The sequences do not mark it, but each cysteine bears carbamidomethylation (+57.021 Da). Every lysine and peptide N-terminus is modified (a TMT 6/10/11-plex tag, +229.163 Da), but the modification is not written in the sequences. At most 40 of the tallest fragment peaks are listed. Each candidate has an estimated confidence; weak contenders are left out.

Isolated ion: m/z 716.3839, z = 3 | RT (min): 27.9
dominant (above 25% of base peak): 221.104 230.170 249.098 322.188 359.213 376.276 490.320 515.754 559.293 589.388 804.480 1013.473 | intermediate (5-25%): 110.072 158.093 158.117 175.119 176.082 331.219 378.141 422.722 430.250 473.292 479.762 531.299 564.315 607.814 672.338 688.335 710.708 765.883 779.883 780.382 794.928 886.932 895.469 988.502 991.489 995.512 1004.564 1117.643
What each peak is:
m/z 230.17: tag ion
m/z 515.75: b7 2+
m/z 490.32: y2
m/z 559.29: b3
m/z 376.28: y1
m/z 589.39: y3
m/z 359.21: b1
m/z 1013.47: b7-NH3
m/z 804.48: y5
m/z 422.72: b5 2+
m/z 430.25: b2
m/z 672.34: b10 2+
m/z 780.38: b12 2+ M+1
m/z 794.93: y12 2+
m/z 607.81: b9 2+
m/z 779.88: b12 2+
m/z 1117.64: y8
m/z 688.34: b4
m/z 331.22: a1
m/z 710.71: prec-NH3 3+
m/z 1004.56: y7
m/z 531.30: a3
m/z 473.29: y2-NH3
Assignment: EAEERADIAESQVNK
Chance of being right: 99%
Theoretical neutral mass: 2146.1272 Da
Matched intensity: 67%
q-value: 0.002
Neutral mass: 2146.130 Da
Cleavage: one end was not made by the enzyme

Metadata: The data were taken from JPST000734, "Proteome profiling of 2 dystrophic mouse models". Species: Mus musculus. The digest was prepared with trypsin. Peptides were fragmented with HCD and the spectra were recorded on Q Exactive.